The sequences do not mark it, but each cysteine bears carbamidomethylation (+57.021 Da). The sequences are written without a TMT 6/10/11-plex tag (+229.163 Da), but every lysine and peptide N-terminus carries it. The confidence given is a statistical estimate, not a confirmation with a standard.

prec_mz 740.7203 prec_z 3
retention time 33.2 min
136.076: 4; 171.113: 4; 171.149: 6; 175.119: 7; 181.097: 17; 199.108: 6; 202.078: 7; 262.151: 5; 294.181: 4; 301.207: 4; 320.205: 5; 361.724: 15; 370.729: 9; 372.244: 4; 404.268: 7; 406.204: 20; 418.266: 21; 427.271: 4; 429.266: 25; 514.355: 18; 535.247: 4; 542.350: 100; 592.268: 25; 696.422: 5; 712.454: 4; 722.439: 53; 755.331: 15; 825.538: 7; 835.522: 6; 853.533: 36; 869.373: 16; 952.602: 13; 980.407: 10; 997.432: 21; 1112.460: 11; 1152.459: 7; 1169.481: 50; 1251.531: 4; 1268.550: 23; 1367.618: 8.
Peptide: AAGIPTIVVGDQNYGEGSSR
Certainty: 0.99
Modifications: only the fixed ones
Neutral mass: 2219.139 Da
Residues whose order the peaks leave open: P5-I7, G17-S18
Assigned peaks: 136.076 [imm Y]; 171.113 [int. GI]; 175.119 [y1]; 181.097 [int. PT-H2O]; 199.108 [int. PT]; 262.151 [y2]; 301.207 [b1]; 372.244 [b2]; 406.204 [y4]; 429.266 [b3]; 514.355 [a4]; 535.247 [y5]; 542.350 [b4]; 592.268 [y6]; 722.439 [b6-H2O]; 755.331 [y7]; 825.538 [a7]; 835.522 [b7-H2O]; 853.533 [b7]; 869.373 [y8]; 952.602 [b8]; 980.407 [y9-NH3]; 997.432 [y9]; 1112.460 [y10]; 1152.459 [y11-NH3]; 1169.481 [y11]; 1251.531 [y12-NH3]; 1268.550 [y12]; 1367.618 [y13]

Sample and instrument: The sample is from Chryseobacterium sp. P567. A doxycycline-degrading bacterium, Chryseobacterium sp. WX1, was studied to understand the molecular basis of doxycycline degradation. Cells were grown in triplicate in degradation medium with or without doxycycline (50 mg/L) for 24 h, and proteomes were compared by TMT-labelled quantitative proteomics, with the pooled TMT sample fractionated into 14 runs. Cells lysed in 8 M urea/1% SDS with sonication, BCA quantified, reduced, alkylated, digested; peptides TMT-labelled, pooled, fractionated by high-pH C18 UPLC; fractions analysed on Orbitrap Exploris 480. Enzymatic digestion was performed using trypsin. Instrument = Orbitrap Exploris 480; fragmentation = HCD.